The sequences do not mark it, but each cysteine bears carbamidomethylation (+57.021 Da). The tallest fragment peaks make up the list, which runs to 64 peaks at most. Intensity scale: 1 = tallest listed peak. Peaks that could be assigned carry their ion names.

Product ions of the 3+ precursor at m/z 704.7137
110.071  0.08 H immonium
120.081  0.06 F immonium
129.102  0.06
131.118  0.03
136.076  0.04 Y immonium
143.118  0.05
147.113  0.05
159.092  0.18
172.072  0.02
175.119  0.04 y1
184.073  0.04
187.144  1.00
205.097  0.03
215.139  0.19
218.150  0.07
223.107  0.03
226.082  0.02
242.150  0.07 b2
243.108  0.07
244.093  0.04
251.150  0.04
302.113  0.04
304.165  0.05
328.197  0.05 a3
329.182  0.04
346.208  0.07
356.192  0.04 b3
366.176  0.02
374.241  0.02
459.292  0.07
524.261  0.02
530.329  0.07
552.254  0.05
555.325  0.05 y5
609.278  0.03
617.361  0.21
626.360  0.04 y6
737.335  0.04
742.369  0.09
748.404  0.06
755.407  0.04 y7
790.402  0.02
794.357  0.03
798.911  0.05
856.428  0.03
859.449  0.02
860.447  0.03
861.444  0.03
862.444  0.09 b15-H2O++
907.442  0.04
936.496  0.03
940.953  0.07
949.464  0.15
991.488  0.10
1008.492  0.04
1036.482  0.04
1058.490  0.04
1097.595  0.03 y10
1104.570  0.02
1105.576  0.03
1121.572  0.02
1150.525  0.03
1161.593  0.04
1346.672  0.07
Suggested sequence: IQNFLYHVTQIEAPSPVR
Conf.: 90%
Mods: none | Monoisotopic mass: 2111.1164 Da | Mass error: +1.4 ppm | Bonds covered: 7 of 17 | Source protein: HAM1-like N-terminal domain-containing protein (A0A0F7SG25) | Residues: 110-127 | Order not fixed by the main ion series: I1-Q2, F4-V8, T9-I11, P14-V17
Likely interfering peptide: TLWDIHGQGLENMSALQAK, charge 3, m/z 704.69; its peaks: y1 147.11 | b2 215.14 | y2 218.15 | y3 346.21 | y4 459.29 | y5 530.33 | y6 617.36 | y7 748.40 | y9 991.49 | b9 1008.49 | y10 1104.57 | b10 1121.57 | y11 1161.59 | y13 1346.67

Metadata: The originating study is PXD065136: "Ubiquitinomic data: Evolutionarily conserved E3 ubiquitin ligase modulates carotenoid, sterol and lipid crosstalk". Derived from Phaffia rhodozyma. Digested with trypsin. Spectra were acquired by HCD fragmentation; the instrument was Q Exactive HF-X.